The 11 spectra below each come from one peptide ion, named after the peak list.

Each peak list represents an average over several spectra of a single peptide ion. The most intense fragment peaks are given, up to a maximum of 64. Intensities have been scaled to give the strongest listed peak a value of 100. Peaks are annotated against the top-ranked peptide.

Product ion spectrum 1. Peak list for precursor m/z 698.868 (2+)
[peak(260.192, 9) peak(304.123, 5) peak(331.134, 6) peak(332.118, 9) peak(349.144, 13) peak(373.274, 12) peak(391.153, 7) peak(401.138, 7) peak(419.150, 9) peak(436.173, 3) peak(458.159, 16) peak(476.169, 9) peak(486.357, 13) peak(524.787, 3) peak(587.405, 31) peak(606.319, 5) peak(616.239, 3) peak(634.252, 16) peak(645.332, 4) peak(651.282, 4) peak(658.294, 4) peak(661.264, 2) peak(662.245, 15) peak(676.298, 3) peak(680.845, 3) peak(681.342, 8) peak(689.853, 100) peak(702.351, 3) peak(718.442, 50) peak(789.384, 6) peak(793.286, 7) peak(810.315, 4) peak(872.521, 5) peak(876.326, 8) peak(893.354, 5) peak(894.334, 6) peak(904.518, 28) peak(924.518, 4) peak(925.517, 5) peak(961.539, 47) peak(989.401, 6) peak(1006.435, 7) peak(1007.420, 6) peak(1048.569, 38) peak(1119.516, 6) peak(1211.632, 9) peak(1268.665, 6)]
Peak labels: {"y2 +LK": 260.19, "y3 +L": 373.27, "y4 +L": 486.36, "y5 +T": 587.41, "y6 +M": 718.44, "y7 +W": 904.52, "y8 +G": 961.54, "y9 +S": 1048.57, "y9^2": 524.79, "y10 +Y": 1211.63, "y10^2": 606.32, "y11 +G": 1268.67, "b3 +QGY": 349.14, "b4 +S": 436.17, "b7 +GWM": 810.32, "b3-18": 331.13, "b3-17": 332.12, "b4-17": 419.15, "b5-17": 476.17, "b6-18": 661.26, "b6-17": 662.25, "b7-17": 793.29, "b8-18": 893.35, "b8-17": 894.33, "b9-18": 1006.44, "b9-17": 1007.42, "b10-18": 1119.52, "p-18^2": 689.85}
Putative peptide: QGYSGWMTLLLK
Match probability: 99%
Mods: none
Elemental formula: C65H101N15O17S
Calculated monoisotopic mass: 1395.7221 Da
Order not fixed by the main ion series: L11-K12

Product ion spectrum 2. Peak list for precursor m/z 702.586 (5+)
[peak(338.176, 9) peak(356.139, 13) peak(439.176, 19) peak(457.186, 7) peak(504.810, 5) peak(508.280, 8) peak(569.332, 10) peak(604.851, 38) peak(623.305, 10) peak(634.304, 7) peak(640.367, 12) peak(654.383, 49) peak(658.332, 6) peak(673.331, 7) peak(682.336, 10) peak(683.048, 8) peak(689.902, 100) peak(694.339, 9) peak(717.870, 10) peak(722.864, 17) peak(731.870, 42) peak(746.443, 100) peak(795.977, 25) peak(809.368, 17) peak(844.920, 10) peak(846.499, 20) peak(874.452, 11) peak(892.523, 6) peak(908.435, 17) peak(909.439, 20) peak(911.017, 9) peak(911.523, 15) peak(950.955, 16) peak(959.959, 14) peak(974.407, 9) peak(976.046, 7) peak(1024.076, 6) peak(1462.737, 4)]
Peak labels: {"y6": 640.37, "y9^2 +VLR": 504.81, "y10^2 +E": 569.33, "y11^2 +A": 604.85, "y12^2 +V": 654.38, "y13^2 +A": 689.90, "y14^2 +L": 746.44, "y15^2 +V": 795.98, "y16^2 +T": 846.50, "y17^2 +E": 911.02, "y19^3 +PE": 683.05, "b3 +SHL": 338.18, "b5 +GL": 508.28, "b6 +D": 623.31, "b7 +A": 694.34, "b8 +D": 809.37, "b9 +V": 908.44, "b13^2": 682.34, "b14 +V": 1462.74, "b14^2": 731.87, "b16^2 +PE": 844.92, "b17^2 +E": 909.44, "b18^2 +T": 959.96, "b19^3 +V": 673.33, "y8-17": 892.52, "b14-18^2": 722.86, "b18-18^2": 950.96, "int(PEE)": 356.14, "int(PEET)": 457.19, "y17^2 M+1": 911.52}
Putative peptide: SHLGLDADVKPETVPEETVLAVAEVLRPSPALR
Match probability: 99%
Mods: none
Elemental formula: C155H258N42O50
Calculated monoisotopic mass: 3507.8937 Da
Order not fixed by the main ion series: S1-L3, G4-L5, K10-T13, P15-E16, V25-R27, P28-R33

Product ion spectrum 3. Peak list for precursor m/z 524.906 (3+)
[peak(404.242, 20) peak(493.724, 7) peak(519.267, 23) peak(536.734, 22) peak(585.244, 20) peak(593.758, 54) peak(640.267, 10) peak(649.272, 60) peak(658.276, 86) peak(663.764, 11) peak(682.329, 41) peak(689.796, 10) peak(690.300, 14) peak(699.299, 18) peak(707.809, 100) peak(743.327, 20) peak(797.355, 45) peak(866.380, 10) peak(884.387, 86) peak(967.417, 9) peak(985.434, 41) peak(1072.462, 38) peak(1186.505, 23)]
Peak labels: {"y3 +KEK": 404.24, "y4 +D": 519.27, "y5 +Y": 682.33, "y6 +D": 797.36, "y7 +S": 884.39, "y8 +T": 985.43, "y9 +S": 1072.46, "y9^2": 536.73, "y10 +N": 1186.51, "y10^2": 593.76, "y11^2 +E": 658.28, "y12^2 +V": 707.81, "y13^2 +A": 743.33, "b12^2": 649.27, "y7-18": 866.38, "y8-18": 967.42, "y10-17^2": 585.24, "y12-17^2": 699.30, "b12-18^2": 640.27}
Putative peptide: SAVENSTSDYDKEK
Match probability: 99%
Mods: none
Elemental formula: C64H101N17O29
Calculated monoisotopic mass: 1571.6951 Da
Order not fixed by the main ion series: E13-K14

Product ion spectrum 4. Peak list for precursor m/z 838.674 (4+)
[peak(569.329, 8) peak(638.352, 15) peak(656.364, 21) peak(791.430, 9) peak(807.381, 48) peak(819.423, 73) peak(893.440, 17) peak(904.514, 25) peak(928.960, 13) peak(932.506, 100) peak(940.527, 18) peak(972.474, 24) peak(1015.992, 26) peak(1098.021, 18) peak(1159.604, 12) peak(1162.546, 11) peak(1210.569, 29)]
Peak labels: {"y8": 940.53, "y15^2": 893.44, "y16^2 +A": 928.96, "y17^2 +S": 972.47, "y18^2 +S": 1015.99, "y21^2 +PEY": 1210.57, "y21^3": 807.38, "b5": 569.33, "b6 +S": 656.36, "b7 +Y": 819.42, "b8 +I": 932.51, "b6-18": 638.35, "a7": 791.43, "a8": 904.51}
Putative peptide: RLEAVSYIPEYSSADDTTYIHPEILELAR
Match probability: 90%
Mods: none
Elemental formula: C150H231N37O50
Calculated monoisotopic mass: 3350.6671 Da
Order not fixed by the main ion series: R1-V5, P9-Y11, D15-H21, P22-R29

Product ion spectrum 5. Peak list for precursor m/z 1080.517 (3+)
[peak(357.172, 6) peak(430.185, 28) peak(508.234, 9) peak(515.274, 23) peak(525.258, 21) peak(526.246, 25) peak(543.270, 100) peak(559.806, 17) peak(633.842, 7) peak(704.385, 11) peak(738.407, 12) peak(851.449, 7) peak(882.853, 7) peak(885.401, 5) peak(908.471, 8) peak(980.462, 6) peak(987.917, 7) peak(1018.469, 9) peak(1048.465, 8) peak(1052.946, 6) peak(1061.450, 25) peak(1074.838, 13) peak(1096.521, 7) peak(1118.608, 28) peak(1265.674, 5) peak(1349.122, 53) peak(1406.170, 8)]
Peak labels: {"y7": 704.39, "y8 +F": 851.45, "y9 +G": 908.47, "y11 +PL": 1118.61, "y11^2": 559.81, "y12 +F": 1265.67, "y14^2 +PL": 738.41, "y20^2": 1096.52, "y24^2": 1349.12, "y27^3 +DQL": 1018.47, "b4": 430.19, "b5 +L": 543.27, "b8 +PMN": 885.40, "b9 +Y": 1048.47, "b15^2": 882.85, "b17^2 +PL": 987.92, "b18^2 +F": 1061.45, "b5-18": 525.26, "b5-17": 526.25, "b18-17^2": 1052.95, "a5": 515.27, "int(DQL)": 357.17}
Putative peptide: SVDQLPMNYGDEHYDPLFPLGFGLTTQGK
Match probability: 90%
Mods: none
Elemental formula: C147H215N35O46S
Calculated monoisotopic mass: 3238.5281 Da
Order not fixed by the main ion series: S1-V2, D3-Q4, P6-N8, G10-D15, P16-L17, P19-L20, G23-K29

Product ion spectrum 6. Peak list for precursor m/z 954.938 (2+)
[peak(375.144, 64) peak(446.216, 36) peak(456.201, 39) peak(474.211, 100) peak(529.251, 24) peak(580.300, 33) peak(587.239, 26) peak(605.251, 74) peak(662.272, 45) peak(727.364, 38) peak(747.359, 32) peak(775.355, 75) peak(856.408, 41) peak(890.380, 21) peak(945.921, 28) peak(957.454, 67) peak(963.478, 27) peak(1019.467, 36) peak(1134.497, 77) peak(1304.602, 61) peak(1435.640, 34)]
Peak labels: {"y6": 580.30, "y7 +F": 727.36, "y8 +E": 856.41, "y9 +Y": 1019.47, "y10 +D": 1134.50, "y12 +GI": 1304.60, "y13 +M": 1435.64, "b4": 375.14, "b5 +V": 474.21, "b6 +M": 605.25, "b7 +G": 662.27, "b8 +I": 775.36, "b9 +D": 890.38, "b5-18": 456.20, "b6-18": 587.24, "a5": 446.22, "a8": 747.36, "p-18^2": 945.92}
Putative peptide: STGEVMGIDYEFSGAFAK
Match probability: 99%
Mods: none
Elemental formula: C85H125N19O29S
Calculated monoisotopic mass: 1907.8611 Da
Order not fixed by the main ion series: S1-E4, S13-K18

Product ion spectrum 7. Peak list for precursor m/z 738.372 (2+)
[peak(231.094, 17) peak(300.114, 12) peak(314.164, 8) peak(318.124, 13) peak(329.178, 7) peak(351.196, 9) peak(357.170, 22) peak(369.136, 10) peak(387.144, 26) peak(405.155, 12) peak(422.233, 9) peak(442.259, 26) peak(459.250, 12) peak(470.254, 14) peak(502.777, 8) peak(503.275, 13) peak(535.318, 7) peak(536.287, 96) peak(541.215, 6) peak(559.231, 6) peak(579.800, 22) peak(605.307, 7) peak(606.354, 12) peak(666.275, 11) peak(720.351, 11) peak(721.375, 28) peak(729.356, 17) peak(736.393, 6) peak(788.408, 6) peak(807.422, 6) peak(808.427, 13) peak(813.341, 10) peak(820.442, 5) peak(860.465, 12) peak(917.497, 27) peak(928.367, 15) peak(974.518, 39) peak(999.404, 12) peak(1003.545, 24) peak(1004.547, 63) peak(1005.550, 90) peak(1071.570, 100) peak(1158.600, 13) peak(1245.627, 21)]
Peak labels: {"y3 +GFK": 351.20, "y4 +A": 422.23, "y5 +L": 535.32, "y6 +A": 606.35, "y7 +D": 721.38, "y8 +V": 820.44, "y9 +P": 917.50, "y9^2": 459.25, "y10 +G": 974.52, "y11 +P": 1071.57, "y11^2": 536.29, "y12 +S": 1158.60, "y12^2": 579.80, "y13 +S": 1245.63, "b2 +TE": 231.09, "b3 +S": 318.12, "b4 +S": 405.16, "b6 +PG": 559.23, "b3-18": 300.11, "b4-18": 387.14, "b6-18": 541.22, "p-18^2": 729.36}
Putative peptide: TESSPGPVDALAGFK
Match probability: 99%
Mods: none
Elemental formula: C65H102N16O23
Calculated monoisotopic mass: 1474.7304 Da
Order not fixed by the main ion series: T1-E2, G13-K15

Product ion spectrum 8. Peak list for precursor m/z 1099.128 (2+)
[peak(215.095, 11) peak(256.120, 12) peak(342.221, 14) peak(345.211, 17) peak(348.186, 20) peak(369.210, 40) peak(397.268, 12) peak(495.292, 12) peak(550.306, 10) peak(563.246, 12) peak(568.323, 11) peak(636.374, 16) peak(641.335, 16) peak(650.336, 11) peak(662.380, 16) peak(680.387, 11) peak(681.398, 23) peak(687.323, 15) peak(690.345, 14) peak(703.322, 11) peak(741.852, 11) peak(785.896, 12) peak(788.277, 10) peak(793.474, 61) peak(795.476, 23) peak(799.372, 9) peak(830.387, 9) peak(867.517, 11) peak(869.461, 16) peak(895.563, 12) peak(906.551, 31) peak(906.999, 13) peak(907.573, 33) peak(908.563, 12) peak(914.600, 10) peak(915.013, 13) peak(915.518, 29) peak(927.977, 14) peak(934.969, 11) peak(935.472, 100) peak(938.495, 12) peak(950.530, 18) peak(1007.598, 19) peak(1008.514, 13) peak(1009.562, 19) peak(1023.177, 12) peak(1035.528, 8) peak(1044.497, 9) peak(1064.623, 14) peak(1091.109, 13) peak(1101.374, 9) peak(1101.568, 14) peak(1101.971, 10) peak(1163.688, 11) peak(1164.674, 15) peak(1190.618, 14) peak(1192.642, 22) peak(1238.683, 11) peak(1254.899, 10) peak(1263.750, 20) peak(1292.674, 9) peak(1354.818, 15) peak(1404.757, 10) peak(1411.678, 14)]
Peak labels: {"y8": 935.47, "y11 +GVV": 1190.62, "y13 +LT": 1404.76, "y17^2": 915.01, "y18^2 +A": 950.53, "b4": 369.21, "b7 +PTL": 680.39, "b8 +L": 793.47, "b9 +L": 906.55, "b10 +T": 1007.60, "b11 +G": 1064.62, "b12 +V": 1163.69, "b7-18": 662.38, "int(SIF)": 348.19, "b12 M+1": 1164.67}
Putative peptide: SPLAPTLLLTGVVPQESSIFK
Match probability: 90%
Mods: none
Elemental formula: C102H169N23O30
Calculated monoisotopic mass: 2196.2406 Da
Order not fixed by the main ion series: S1-L3, P5-L7, P14-K21

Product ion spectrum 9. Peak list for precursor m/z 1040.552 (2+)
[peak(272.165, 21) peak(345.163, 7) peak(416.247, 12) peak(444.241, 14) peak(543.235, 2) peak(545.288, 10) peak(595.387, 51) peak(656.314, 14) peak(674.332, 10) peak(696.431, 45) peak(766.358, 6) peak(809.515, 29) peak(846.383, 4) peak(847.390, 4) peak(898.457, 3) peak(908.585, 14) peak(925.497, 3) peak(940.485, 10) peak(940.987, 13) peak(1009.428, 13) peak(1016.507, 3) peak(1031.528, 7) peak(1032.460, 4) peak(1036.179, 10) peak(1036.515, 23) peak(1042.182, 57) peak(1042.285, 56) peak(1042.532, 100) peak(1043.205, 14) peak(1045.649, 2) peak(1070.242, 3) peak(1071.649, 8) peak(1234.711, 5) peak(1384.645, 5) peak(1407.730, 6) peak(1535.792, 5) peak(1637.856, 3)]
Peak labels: {"y2 +PR": 272.17, "y5 +PLI": 595.39, "y6 +T": 696.43, "y7 +I": 809.52, "y8 +V": 908.59, "y9 +Y": 1071.65, "y10 +Y": 1234.71, "y13 +EN[Deamidated]G": 1535.79, "y17^2": 940.49, "b5": 444.24, "b6 +T": 545.29, "b7 +E": 674.33, "b9 +N[Deamidated]G": 846.38, "b10 +Y": 1009.43, "b13 +YVI": 1384.65, "b7-18": 656.31, "a5": 416.25, "p-18^2": 1031.53, "b9 M+1": 847.39, "y17^2 M+1": 940.99}
Putative peptide: SISGVTEN[Deamidated]GYYVITPLIPR
Match probability: 99%
Mods: deamidation on N8
Elemental formula: C95H150N22O30
Calculated monoisotopic mass: 2079.0888 Da
Order not fixed by the main ion series: S1-I2, S3-V5, N8-G9, P15-I17, P18-R19

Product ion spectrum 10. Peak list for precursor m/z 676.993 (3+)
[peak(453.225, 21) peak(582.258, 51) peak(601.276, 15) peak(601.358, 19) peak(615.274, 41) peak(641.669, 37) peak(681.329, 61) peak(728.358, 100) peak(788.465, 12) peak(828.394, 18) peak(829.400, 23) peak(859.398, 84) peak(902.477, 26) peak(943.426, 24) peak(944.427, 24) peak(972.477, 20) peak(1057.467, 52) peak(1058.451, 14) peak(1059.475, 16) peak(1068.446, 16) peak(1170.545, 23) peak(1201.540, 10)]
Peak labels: {"y3 +MFR": 453.23, "y4 +E": 582.26, "y5 +V": 681.33, "y6 +F": 828.39, "y7 +D": 943.43, "y8 +N": 1057.47, "y9 +L": 1170.55, "b5": 615.27, "b6 +L": 728.36, "b7 +M": 859.40, "b8 +L": 972.48, "b10 +ND": 1201.54, "b10^2": 601.28, "y7 M+1": 944.43}
Putative peptide: RQESNLMLNDFVEMFR
Match probability: 99%
Mods: none
Elemental formula: C87H137N25O27S2
Calculated monoisotopic mass: 2027.9557 Da
Order not fixed by the main ion series: R1-N5, M14-R16

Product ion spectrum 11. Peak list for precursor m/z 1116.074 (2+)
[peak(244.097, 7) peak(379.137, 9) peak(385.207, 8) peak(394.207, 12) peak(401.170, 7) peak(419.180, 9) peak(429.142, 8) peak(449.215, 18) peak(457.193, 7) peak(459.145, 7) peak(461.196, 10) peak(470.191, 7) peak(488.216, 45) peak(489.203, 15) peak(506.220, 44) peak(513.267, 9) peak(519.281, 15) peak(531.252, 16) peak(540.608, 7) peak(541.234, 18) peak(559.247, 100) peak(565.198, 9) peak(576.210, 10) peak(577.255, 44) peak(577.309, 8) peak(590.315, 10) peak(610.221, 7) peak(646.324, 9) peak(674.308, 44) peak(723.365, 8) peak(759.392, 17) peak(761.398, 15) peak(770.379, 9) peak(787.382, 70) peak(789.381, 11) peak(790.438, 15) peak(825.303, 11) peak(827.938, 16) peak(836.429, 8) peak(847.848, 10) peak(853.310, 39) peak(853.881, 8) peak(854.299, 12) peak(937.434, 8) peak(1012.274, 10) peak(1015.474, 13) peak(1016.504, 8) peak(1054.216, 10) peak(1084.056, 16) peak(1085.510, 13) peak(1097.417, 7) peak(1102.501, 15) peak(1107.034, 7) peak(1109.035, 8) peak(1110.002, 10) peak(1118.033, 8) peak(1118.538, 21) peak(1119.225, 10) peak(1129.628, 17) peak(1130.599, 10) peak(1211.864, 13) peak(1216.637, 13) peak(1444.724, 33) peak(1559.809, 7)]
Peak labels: {"y5": 519.28, "y6 +A": 590.32, "y8 +SL": 790.44, "y11 +PLE": 1129.63, "y12 +S": 1216.64, "y14 +PM": 1444.72, "y16^2 +PI": 827.94, "b4": 419.18, "b5 +S": 506.22, "b6 +A": 577.26, "b7 +P": 674.31, "b8 +I": 787.38, "b10 +PM": 1015.47, "b11 +S": 1102.50, "b4-18": 401.17, "b5-18": 488.22, "b6-18": 559.25, "a8": 759.39, "p-64^2": 1084.06, "p-18^2": 1107.03}
Putative peptide: SIM[Oxidation]ASAPIPMSPLESLASSAVR
Match probability: 90%
Mods: oxidation on M3
Elemental formula: C95H163N25O32S2
Calculated monoisotopic mass: 2230.1337 Da
Order not fixed by the main ion series: S1-A4, P9-M10, P12-E14, S15-L16, S18-R22

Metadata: Material from Zea mays was analysed. Fragmentation was done with CID.